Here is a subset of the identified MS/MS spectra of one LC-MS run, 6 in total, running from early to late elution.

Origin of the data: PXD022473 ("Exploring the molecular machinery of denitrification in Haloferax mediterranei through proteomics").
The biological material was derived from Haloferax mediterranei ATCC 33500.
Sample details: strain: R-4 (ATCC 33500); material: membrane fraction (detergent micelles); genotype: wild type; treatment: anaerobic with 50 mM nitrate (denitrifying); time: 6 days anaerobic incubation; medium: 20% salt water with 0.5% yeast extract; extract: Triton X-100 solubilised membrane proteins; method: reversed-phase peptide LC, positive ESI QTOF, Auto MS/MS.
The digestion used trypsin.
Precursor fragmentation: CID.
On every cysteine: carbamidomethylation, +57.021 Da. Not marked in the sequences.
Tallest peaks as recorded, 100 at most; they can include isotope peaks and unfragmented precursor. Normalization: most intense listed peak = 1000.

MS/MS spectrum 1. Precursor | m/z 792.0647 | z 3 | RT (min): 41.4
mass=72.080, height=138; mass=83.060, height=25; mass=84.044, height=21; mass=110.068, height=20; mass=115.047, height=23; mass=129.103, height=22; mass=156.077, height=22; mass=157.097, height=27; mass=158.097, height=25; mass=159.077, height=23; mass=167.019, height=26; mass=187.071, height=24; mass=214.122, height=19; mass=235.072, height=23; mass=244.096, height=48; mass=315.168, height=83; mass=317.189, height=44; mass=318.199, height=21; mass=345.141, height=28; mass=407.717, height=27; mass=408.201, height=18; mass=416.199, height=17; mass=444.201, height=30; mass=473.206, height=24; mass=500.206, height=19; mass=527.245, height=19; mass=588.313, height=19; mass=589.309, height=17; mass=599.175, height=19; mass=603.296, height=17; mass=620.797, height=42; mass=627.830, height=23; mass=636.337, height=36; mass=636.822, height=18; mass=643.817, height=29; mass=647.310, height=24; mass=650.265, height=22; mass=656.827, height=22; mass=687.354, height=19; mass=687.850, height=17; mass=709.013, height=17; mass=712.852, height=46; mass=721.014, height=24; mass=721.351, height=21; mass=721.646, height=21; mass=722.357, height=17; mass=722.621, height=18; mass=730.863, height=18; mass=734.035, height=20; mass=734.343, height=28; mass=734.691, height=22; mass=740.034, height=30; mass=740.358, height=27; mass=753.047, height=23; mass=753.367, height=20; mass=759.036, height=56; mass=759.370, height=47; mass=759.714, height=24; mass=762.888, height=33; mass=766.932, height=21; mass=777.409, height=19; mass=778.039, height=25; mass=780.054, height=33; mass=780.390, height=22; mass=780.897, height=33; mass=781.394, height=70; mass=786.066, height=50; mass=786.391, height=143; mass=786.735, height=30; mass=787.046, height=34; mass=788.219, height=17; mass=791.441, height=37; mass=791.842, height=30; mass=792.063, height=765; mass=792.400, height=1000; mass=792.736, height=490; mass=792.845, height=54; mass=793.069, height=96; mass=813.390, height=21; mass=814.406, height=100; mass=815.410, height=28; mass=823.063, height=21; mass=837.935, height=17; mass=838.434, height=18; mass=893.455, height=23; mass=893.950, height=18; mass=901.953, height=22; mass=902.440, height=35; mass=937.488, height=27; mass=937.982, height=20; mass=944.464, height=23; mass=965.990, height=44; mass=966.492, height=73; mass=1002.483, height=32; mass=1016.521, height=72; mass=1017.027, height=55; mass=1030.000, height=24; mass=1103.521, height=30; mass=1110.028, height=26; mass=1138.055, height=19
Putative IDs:
- VGGETGAQIHIAHTSTPEGVDAAR, almost certain
Ions assigned: 72.080 is V immonium | 84.044 is E-H2O immonium | 129.103 is a2 | 157.097 is b2 | 159.077 is internal TG | 187.071 is internal GE | 214.122 is b3 | 317.189 is y3 | 345.141 is internal GGET | 444.201 is b5 | 588.313 is y6 | 620.797 is y12^2 | 636.337 is b13^2 | 647.310 is y13-H2O^2 | 712.852 is y14^2 | 740.034 is y22^3 | 759.036 is y23^3 | 759.370 is y23^3 iso1 | 780.897 is b16^2 | 781.394 is y15^2 | 786.066 is prec-H2O^3 | 786.391 is prec-NH3^3 | 792.063 is prec^3 | 792.400 is prec^3 iso1 | 792.736 is prec^3 iso2 | 793.069 is prec^3 iso3 | 814.406 is y8 | 815.410 is y8 iso1 | 837.935 is y16^2 | 838.434 is y16^2 iso1 | 893.455 is y17-NH3^2 | 893.950 is y17-NH3^2 iso1 | 901.953 is y17^2 | 937.488 is y18^2 | 937.982 is y18^2 iso1 | 965.990 is y19^2 | 966.492 is y19^2 iso1 | 1002.483 is y10 | 1016.521 is y20^2 | 1017.027 is y20^2 iso1 | 1103.521 is y11 | 1138.055 is y23^2

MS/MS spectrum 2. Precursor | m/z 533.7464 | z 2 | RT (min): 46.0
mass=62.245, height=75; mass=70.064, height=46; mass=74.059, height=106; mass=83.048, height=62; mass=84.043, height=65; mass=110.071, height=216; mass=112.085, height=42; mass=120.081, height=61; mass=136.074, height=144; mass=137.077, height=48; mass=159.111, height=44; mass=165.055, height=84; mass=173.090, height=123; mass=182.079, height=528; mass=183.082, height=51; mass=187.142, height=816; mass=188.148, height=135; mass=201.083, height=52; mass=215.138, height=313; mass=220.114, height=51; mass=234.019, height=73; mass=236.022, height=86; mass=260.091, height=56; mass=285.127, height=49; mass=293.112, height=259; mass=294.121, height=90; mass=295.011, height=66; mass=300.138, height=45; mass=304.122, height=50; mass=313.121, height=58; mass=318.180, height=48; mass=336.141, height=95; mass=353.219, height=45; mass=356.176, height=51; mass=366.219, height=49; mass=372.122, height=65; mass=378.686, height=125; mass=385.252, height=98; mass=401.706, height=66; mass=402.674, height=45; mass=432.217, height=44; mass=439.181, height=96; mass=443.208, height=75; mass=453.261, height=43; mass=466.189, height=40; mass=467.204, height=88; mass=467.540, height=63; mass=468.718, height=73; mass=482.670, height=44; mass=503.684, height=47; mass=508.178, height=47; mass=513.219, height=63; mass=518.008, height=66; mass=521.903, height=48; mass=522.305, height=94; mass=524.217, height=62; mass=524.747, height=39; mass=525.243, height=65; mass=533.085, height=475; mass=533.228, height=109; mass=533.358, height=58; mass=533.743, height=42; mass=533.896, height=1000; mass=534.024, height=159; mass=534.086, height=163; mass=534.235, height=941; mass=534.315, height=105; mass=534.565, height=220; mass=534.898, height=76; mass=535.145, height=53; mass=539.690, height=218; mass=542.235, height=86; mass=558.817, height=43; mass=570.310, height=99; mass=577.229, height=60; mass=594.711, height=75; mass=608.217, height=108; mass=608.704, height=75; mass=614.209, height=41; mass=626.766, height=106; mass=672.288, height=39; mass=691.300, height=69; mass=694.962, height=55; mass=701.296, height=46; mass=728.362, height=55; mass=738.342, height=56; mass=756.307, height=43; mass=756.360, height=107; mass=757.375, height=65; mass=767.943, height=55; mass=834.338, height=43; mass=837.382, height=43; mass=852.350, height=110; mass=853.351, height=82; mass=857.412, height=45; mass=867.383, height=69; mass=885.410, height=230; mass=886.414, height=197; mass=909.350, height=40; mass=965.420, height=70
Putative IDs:
- TLFHAGEEY, almost certain
Ions assigned: 74.059 is a1 | 84.043 is E-H2O immonium | 110.071 is H immonium | 120.081 is F immonium | 136.074 is Y immonium | 182.079 is y1 | 183.082 is y1 iso1 | 187.142 is a2 | 188.148 is a2 iso1 | 215.138 is b2 | 293.112 is y2-H2O | 378.686 is b7^2 | 443.208 is b8^2 | 524.747 is prec-H2O^2 | 533.743 is prec^2 | 570.310 is b5 | 738.342 is b7-H2O | 756.360 is b7 | 834.338 is y7-H2O | 852.350 is y7 | 853.351 is y7 iso1 | 857.412 is a8 | 867.383 is b8-H2O | 885.410 is b8 | 886.414 is b8 iso1 | 965.420 is y8

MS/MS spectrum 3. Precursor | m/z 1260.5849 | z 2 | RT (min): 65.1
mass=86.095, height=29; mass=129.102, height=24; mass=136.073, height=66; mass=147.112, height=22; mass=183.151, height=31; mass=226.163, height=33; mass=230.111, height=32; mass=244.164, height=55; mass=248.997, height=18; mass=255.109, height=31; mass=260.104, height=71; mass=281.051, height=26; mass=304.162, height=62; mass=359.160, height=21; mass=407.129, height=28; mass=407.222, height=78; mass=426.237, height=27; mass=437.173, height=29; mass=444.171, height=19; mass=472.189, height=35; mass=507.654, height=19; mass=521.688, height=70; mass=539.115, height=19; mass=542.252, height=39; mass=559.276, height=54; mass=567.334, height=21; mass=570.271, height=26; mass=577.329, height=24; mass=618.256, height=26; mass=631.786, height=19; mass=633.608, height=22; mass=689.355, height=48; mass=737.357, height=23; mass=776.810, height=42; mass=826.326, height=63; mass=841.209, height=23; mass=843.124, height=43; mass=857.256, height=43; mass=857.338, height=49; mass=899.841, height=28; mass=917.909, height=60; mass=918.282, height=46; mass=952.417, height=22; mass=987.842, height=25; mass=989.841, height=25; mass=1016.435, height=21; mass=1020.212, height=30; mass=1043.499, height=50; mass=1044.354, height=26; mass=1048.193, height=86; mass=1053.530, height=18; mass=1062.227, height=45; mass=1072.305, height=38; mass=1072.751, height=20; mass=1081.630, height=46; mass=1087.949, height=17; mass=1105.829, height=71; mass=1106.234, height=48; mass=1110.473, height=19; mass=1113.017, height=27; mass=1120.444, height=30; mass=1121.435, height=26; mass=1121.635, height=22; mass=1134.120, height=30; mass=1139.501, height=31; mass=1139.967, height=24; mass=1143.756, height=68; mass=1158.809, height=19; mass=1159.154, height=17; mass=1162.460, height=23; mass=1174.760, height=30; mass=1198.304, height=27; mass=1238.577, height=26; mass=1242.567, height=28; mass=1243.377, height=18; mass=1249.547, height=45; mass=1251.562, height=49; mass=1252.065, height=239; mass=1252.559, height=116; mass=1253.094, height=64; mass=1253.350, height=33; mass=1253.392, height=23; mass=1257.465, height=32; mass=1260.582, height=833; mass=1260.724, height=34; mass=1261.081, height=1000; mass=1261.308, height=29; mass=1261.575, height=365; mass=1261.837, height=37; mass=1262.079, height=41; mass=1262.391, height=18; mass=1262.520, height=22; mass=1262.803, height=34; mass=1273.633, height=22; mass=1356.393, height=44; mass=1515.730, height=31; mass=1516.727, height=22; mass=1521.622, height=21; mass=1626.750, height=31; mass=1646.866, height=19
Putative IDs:
- QETLSGEEMDKGYTLTCVAYPK, highly likely
Ions assigned: 86.095 is L/I immonium | 129.102 is y1-H2O | 136.073 is Y immonium | 147.112 is y1 | 230.111 is a2 | 244.164 is y2 | 359.160 is b3 | 407.222 is y3 | 542.252 is b5-NH3 | 559.276 is b5 | 577.329 is y5 | 737.357 is y6 | 776.810 is b14-NH3^2 | 857.338 is b8-NH3 | 1016.435 is y18-NH3^2 | 1120.444 is b10 | 1251.562 is prec-H2O^2 | 1252.065 is prec-NH3^2 | 1252.559 is prec-NH3^2 iso1 | 1260.582 is prec^2 | 1261.081 is prec^2 iso1 | 1261.575 is prec^2 iso2 | 1262.079 is prec^2 iso3 | 1515.730 is y13 | 1516.727 is y13 iso1

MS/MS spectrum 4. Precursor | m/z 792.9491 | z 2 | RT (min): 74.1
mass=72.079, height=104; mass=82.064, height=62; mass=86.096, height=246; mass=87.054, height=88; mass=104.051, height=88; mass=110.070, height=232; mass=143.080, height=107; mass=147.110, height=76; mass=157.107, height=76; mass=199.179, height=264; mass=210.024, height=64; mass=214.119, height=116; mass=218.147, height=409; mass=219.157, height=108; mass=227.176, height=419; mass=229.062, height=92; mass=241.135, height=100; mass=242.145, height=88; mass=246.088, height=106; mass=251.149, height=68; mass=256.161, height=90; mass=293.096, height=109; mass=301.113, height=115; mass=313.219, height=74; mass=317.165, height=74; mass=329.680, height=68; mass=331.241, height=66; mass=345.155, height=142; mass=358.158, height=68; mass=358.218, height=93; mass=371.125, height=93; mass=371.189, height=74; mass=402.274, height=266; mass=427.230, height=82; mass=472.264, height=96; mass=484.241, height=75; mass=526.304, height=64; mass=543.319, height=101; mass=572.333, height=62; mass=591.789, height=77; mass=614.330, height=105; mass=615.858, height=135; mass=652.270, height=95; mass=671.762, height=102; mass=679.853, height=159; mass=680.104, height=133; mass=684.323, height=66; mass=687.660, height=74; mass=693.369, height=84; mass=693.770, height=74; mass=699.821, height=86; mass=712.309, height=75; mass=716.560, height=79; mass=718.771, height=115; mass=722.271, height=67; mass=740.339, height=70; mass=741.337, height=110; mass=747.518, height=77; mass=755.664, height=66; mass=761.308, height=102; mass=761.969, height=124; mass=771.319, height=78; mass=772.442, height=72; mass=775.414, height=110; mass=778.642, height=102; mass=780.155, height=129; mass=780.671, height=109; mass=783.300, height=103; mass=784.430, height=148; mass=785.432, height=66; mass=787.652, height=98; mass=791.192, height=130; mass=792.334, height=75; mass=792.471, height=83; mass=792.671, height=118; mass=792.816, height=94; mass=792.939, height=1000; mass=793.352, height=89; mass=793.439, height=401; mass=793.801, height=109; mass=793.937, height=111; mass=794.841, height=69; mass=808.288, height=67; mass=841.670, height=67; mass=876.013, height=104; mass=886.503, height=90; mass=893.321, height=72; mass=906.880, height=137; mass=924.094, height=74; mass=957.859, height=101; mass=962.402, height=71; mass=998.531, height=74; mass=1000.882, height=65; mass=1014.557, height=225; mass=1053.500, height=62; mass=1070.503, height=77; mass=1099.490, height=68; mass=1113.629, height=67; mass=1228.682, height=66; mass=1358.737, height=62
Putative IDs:
- LLMNVQNDAAIAIAK, almost certain
Ions assigned: 72.079 is V immonium | 86.096 is L/I immonium | 87.054 is N immonium | 104.051 is M immonium | 147.110 is y1 | 199.179 is a2 | 218.147 is y2 | 227.176 is b2 | 301.113 is internal NDA | 331.241 is y3 | 358.218 is b3 | 402.274 is y4 | 472.264 is b4 | 614.330 is y12^2 | 679.853 is y13^2 | 772.442 is y8 | 784.430 is prec-NH3^2 | 792.939 is prec^2 | 793.439 is prec^2 iso1 | 793.937 is prec^2 iso2 | 886.503 is y9 | 1014.557 is y10 | 1053.500 is b10-NH3 | 1113.629 is y11 | 1358.737 is y13

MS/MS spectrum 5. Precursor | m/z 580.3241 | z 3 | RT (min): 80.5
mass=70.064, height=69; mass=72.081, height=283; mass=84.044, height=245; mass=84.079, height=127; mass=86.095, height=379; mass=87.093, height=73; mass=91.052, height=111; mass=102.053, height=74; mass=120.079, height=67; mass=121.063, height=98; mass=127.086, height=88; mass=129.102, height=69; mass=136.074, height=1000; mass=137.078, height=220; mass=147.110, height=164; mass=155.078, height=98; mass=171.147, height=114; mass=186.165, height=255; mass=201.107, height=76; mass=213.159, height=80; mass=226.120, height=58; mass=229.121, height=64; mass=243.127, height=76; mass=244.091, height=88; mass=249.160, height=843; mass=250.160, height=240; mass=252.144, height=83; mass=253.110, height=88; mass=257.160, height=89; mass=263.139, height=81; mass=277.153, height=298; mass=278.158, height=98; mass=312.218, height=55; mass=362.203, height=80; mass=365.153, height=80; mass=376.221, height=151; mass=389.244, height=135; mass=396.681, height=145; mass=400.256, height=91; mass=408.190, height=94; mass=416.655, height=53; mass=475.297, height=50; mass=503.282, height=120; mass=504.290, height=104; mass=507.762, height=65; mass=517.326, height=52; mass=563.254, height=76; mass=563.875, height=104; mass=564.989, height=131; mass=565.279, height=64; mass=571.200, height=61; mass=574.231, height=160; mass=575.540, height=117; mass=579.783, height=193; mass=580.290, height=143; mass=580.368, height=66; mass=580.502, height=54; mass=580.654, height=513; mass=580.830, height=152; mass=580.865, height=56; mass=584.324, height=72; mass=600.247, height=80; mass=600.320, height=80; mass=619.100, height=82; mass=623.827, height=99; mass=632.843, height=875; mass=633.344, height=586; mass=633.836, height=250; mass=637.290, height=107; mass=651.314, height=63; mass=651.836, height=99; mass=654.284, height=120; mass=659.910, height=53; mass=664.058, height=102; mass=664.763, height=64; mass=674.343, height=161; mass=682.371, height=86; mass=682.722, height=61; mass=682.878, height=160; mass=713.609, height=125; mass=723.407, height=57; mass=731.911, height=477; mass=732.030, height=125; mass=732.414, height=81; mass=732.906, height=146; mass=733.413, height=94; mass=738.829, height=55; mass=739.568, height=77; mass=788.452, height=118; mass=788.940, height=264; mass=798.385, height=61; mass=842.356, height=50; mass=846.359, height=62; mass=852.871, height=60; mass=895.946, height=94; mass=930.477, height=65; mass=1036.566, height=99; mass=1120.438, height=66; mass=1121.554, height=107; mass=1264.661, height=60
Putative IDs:
- YLVVPMDHGITLGPVK, almost certain
Ions assigned: 70.064 is P immonium | 72.081 is V immonium | 86.095 is L/I immonium | 129.102 is y1-H2O | 136.074 is Y immonium | 137.078 is Y immonium iso1 | 147.110 is y1 | 213.159 is internal LV | 249.160 is a2 | 277.153 is b2 | 278.158 is b2 iso1 | 376.221 is b3 | 400.256 is y4 | 475.297 is b4 | 584.324 is y11^2 | 623.827 is y12-H2O^2 | 632.843 is y12^2 | 633.344 is y12^2 iso1 | 682.371 is y13^2 | 723.407 is y14-NH3^2 | 731.911 is y14^2 | 732.414 is y14^2 iso1 | 788.452 is y15^2 | 1036.566 is y10 | 1264.661 is y12

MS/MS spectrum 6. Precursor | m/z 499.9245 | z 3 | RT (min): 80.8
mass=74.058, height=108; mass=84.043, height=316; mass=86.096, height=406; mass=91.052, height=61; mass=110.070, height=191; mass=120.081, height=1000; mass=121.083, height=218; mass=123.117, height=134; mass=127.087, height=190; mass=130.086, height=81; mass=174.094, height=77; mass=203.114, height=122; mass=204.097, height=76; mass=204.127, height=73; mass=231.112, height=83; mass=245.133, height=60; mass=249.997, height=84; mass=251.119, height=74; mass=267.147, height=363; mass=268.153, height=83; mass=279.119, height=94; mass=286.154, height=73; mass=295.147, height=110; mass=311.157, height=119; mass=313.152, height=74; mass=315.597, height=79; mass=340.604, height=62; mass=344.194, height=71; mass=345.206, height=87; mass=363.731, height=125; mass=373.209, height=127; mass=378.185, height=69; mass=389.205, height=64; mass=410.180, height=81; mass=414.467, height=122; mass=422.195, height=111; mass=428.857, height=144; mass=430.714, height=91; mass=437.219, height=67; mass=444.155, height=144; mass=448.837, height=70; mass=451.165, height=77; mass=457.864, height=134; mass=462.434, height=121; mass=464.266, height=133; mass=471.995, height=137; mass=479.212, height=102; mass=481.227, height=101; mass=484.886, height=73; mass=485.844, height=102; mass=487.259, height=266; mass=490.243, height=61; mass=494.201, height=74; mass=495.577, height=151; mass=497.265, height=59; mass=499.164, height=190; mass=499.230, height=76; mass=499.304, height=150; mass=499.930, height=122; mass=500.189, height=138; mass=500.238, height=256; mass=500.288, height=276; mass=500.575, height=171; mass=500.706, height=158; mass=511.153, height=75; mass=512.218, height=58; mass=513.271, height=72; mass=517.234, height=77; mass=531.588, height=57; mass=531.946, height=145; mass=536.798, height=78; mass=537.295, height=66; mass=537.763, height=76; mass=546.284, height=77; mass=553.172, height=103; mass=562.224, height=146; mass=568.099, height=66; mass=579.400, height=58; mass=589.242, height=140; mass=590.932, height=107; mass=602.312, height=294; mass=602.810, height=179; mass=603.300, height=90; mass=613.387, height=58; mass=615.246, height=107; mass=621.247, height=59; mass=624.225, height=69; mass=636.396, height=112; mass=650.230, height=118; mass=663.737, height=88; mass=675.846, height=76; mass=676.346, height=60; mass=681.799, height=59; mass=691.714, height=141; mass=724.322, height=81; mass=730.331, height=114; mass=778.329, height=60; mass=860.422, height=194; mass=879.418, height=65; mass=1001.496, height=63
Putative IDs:
- FFMVLIEHYNGK, almost certain
Ions assigned: 84.043 is E-H2O immonium | 86.096 is L/I immonium | 110.070 is H immonium | 120.081 is F immonium | 121.083 is F immonium iso1 | 130.086 is y1-NH3 | 267.147 is a2 | 268.153 is a2 iso1 | 295.147 is b2 | 378.185 is internal FMV | 422.195 is y7-NH3^2 | 430.714 is y7^2 | 487.259 is y8^2 | 536.798 is y9^2 | 537.295 is y9^2 iso1 | 602.312 is y10^2 | 602.810 is y10^2 iso1 | 675.846 is y11^2 | 676.346 is y11^2 iso1 | 860.422 is y7